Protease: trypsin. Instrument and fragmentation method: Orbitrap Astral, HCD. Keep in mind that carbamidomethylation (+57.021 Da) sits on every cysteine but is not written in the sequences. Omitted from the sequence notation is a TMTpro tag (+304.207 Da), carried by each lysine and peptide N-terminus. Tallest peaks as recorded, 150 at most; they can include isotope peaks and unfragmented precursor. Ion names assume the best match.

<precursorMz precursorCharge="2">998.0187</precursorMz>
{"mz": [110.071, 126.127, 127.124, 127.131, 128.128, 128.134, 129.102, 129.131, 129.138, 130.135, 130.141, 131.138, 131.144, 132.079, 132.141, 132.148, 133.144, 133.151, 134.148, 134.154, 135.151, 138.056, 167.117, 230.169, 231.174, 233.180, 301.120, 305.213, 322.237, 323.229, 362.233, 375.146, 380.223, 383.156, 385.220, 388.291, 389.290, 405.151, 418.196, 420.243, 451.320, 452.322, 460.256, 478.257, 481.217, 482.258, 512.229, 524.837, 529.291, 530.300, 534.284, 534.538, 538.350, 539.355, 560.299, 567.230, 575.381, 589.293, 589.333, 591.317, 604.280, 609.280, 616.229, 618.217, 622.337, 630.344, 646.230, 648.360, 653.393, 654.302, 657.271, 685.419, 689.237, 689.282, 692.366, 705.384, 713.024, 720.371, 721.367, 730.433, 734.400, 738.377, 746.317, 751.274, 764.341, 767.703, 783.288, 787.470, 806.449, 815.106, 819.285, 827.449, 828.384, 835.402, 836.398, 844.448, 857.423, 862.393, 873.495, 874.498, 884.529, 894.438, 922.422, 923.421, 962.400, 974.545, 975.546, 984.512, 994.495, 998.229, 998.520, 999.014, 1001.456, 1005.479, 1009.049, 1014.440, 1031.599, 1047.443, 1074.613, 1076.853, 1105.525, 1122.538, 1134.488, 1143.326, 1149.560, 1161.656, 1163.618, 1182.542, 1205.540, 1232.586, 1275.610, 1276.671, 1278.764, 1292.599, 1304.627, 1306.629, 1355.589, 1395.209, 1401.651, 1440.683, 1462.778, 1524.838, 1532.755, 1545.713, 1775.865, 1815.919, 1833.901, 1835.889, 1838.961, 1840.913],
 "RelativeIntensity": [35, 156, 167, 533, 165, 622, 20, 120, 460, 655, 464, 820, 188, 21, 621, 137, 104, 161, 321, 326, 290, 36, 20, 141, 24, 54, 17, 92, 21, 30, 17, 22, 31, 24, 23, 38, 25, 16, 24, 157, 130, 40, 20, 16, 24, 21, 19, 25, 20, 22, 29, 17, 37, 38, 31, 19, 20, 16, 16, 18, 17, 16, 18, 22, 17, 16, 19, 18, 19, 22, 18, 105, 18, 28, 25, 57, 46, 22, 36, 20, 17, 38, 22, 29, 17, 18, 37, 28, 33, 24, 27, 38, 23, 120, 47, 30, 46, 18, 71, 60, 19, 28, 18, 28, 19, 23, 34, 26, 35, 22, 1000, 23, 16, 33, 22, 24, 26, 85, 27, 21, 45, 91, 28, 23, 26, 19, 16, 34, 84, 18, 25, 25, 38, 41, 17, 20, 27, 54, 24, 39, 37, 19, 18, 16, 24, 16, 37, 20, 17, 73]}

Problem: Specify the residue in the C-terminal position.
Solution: Lysine (K).

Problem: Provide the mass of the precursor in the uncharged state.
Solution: In daltons, 1994.023, from (m/z − 1.00728) × 2.

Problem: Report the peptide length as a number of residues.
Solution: Its length is 12 residues.

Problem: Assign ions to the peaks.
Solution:
| m/z | ion |
|---|---|
| 131.138 | reporter ion |
| 130.135 | reporter ion |
| 128.134 | reporter ion |
| 132.141 | reporter ion |
| 127.131 | reporter ion |
| 130.141 | reporter ion |
| 129.138 | reporter ion |
| 134.154 | reporter ion |
| 134.148 | reporter ion |
| 135.151 | reporter ion |
| 131.144 | reporter ion |
| 127.124 | reporter ion |
| 128.128 | reporter ion |
| 133.151 | reporter ion |
| 420.243 | b1 |
| 126.127 | reporter ion |
| 132.148 | reporter ion |
| 451.320 | y1 |
| 835.402 | b4 |
| 129.131 | reporter ion |
| 685.419 | y3 |
| 133.144 | reporter ion |
| 305.213 | cleaved tag |
| 1122.538 | b7 |
| 873.495 | y5 |
| 874.498 | y5+i |
| 836.398 | b4+i |
| 1105.525 | b7-NH3 |
| 1292.599 | b9-H2O |
| 452.322 | y1+i |
| 538.350 | y2 |
| 534.284 | b2 |
| 692.366 | a3 |
| 974.545 | y6 |
| 720.371 | b3 |
| 922.422 | b5 |

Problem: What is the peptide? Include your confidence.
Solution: DNWDSVTSTFSK (confidence 99%)